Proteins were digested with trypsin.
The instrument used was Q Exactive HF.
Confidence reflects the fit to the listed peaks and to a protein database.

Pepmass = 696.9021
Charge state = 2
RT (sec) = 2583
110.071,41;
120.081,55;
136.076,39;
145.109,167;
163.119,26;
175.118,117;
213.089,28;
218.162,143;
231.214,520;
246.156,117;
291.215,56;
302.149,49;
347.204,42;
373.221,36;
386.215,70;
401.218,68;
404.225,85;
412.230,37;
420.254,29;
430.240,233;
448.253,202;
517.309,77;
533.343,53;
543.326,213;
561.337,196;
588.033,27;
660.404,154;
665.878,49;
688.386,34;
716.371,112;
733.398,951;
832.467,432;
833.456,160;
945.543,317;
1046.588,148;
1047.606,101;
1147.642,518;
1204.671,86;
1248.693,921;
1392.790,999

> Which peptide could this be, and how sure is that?
[iTRAQ4plex]-TTTIVPFGVGTR [0.99]

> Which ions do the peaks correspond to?
imm F = 120.081; tag ion = 145.109; y1 = 175.118; a1 = 218.162; b1 = 246.156; PFG internal = 302.149; b2 = 347.204; VPFG internal = 401.218; a3 = 420.254; b3-18 = 430.240; b3 = 448.253; a4 = 533.343; b4-18 = 543.326; b4 = 561.337; b5 = 660.404; parent-17(2+) = 688.386; y7-17 = 716.371; y7 = 733.398; y8 = 832.467; y9 = 945.543; y10 = 1046.588; y11 = 1147.642; parent = 1392.790

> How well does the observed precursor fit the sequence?
Since the calculated m/z is 696.9020, the error works out to +0.1 ppm.

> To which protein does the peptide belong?
Low molecular weight glutenin subunit BP4-22 (GluB3-4, A0A2P1BXV0, Triticum turgidum), residues 335 to 346 (not unique: other genes encoding it, 18).

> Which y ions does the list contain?
y1, y7, y8, y9, y10 and y11.

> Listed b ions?
b1, b2, b3, b4 and b5.